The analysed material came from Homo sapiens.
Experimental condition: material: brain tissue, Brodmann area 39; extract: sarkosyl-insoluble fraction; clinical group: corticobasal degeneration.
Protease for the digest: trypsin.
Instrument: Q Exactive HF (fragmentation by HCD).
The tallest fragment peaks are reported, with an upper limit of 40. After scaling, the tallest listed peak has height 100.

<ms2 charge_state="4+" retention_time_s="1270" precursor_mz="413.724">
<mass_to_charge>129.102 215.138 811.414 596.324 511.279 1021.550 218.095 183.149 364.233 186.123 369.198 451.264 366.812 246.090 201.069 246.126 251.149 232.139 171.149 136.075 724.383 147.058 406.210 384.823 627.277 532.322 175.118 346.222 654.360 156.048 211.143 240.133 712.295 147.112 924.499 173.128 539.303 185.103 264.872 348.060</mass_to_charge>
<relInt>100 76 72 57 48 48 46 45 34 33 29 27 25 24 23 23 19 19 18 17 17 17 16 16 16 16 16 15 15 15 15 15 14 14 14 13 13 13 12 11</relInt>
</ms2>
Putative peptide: AC(+71.04)VTGKPISQGGIHGR (99%)
Calculated mass: 1650.8624 Da; Share of listed intensity explained: 52%; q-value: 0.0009; Precursor neutral mass: 1650.867 Da; Cleavage: one end was not made by the enzyme
Peak identities:
mz,ion
175.12,y1
183.15,internal PI-28
185.10,y3^2
186.12,internal GK
211.14,internal PI
218.10,a2
232.14,y2
246.09,b2
251.15,internal IH
369.20,y3
406.21,y8^2
511.28,y10^2
539.30,y5
596.32,y6
654.36,y13^2
724.38,y7
811.41,y8
924.50,y9
1021.55,y10